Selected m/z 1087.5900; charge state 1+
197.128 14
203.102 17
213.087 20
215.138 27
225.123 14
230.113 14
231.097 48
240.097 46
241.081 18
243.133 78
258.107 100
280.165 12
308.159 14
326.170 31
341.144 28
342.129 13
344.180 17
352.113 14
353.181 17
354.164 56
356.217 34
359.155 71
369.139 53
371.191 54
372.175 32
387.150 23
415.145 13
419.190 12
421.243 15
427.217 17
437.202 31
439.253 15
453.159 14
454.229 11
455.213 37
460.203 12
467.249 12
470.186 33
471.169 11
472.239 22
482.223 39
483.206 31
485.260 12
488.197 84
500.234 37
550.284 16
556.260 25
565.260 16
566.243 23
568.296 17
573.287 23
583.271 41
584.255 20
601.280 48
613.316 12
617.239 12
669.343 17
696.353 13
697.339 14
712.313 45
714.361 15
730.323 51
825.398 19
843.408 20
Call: TEQELELLI (0.65) / EQLTEELLI (0.30)
More than one peptide fits the precursor and some of the fragments.
Fragment assignments (best match): 203.10 -> a2; 231.10 -> b2; 353.18 -> int. QEL-H2O; 354.16 -> int. ELE-H2O; 356.22 -> int. LEL; 359.16 -> b3; 369.14 -> int. EQE-H2O; 371.19 -> int. QEL; 372.18 -> int. ELE; 387.15 -> int. EQE; 460.20 -> a4; 470.19 -> b4-H2O; 471.17 -> b4-NH3; 485.26 -> int. ELEL; 488.20 -> b4; 500.23 -> int. EQEL; 573.29 -> a5; 583.27 -> b5-H2O; 584.26 -> b5-NH3; 601.28 -> b5; 712.31 -> b6-H2O; 730.32 -> b6; 825.40 -> b7-H2O; 843.41 -> b7

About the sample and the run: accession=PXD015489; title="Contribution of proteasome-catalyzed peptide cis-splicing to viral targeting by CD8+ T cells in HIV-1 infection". Sample species: Homo sapiens. The peptides were analyzed without enzymatic digestion. Measurements were performed with Orbitrap Fusion Lumos as the instrument.